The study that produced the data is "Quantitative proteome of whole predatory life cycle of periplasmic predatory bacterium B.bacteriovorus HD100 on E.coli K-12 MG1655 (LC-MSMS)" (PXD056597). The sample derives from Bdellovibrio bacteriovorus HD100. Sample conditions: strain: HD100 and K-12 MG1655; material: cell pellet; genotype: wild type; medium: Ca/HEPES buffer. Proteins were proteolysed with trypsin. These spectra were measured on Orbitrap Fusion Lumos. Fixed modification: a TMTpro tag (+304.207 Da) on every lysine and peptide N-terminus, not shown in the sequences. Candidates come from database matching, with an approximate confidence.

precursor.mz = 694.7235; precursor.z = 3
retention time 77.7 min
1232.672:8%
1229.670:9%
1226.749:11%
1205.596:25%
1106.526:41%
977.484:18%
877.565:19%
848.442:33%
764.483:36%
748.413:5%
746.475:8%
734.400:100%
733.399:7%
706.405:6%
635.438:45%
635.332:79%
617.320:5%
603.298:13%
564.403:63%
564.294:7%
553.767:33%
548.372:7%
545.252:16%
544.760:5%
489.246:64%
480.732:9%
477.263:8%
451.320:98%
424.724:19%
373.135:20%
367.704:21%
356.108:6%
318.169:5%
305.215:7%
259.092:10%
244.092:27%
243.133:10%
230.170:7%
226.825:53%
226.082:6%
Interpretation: GDSAVNEEVIEALK
Confidence in the match: 0.99
Runners-up: none close
PTMs: only the fixed ones
Elemental formula: C78[13C]14H154N18[15N]4O31
Calculated mass: 2081.1501 Da
Share of listed intensity explained: 69%
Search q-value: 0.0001
Protein: Peptide ABC transporter, permease protein (Bd0358, Q6MQU8)
Order not shown by the fragments: G1-D2
Ions assigned: 734.40 (b5); 451.32 (y1); 635.33 (b4); 564.40 (y2); 635.44 (y3); 1106.53 (b8); 764.48 (y4); 848.44 (b6); 244.09 (internal NE); 1205.60 (b9); 373.14 (internal NEE); 877.57 (y5); 977.48 (b7); 259.09 (internal EE); 243.13 (internal IE); 477.26 (b2); 746.48 (y4-H2O); 564.29 (b3); 305.22 (whole tag); 226.08 (internal NE-H2O); 706.41 (a5); 617.32 (b4-H2O)